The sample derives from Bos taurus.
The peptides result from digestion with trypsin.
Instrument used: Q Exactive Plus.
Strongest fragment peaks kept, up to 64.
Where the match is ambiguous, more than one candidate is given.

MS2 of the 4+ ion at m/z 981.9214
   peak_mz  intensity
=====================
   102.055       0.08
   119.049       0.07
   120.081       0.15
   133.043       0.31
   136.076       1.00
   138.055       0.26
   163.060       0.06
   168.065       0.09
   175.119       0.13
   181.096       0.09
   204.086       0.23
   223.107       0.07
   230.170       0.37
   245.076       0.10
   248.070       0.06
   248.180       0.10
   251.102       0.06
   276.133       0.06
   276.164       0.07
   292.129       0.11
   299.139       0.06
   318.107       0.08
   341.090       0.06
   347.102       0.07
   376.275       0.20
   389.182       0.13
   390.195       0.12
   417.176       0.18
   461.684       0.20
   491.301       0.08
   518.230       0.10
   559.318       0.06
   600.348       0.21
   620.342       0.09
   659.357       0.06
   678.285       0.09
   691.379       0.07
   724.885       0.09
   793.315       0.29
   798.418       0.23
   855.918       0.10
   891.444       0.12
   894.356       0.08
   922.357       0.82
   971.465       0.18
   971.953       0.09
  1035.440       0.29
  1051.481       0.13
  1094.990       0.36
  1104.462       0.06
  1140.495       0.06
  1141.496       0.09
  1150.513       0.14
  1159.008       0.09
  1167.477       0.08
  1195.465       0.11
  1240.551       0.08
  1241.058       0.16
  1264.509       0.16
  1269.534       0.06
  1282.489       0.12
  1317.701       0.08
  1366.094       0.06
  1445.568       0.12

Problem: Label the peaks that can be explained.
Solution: 175.12 [y1] | 276.16 [y2] | 600.35 [y5] | 559.32 [y7++] | 1317.70 [y9] | 659.36 [y9++] | 724.89 [y10++] | 798.42 [y11++] | 855.92 [y12++] | 891.44 [y13++] | 971.47 [y14++] | 1051.48 [y15++] | 1094.99 [y16++] | 1159.01 [y17++] | 1240.55 [y18++] | 390.20 [b1] | 678.29 [b3] | 793.32 [b4] | 922.36 [b5] | 1035.44 [b6] | 1195.47 [b7] | 1282.49 [b8] | 1445.57 [b9] | 1150.51 [y17-NH3++] | 1264.51 [b8-H2O] | 894.36 [a5] | 1167.48 [a7] | 223.11 [int. SY-CO] | 245.08 [int. DE] | 248.07 [int. C(cam)S] | 251.10 [int. SY] | 292.13 [int. YQ] | 347.10 [int. C(cam)AD] | 102.06 [imm. E] | 120.08 [imm. F] | 133.04 [imm. C(cam)] | 136.08 [imm. Y] | 230.17 [whole tag] | 1241.06 [y18++ iso1]

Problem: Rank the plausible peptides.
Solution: (tmt)-C(cam)QC(cam)DELC(cam)SYYQSC(cam)C(cam)ADFMAEC(cam)K(tmt)PQVTR
Match probability: 99%
Competing matches: none in contention

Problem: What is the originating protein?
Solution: Vitronectin (VTN, Q3ZBS7), residues 38 to 64.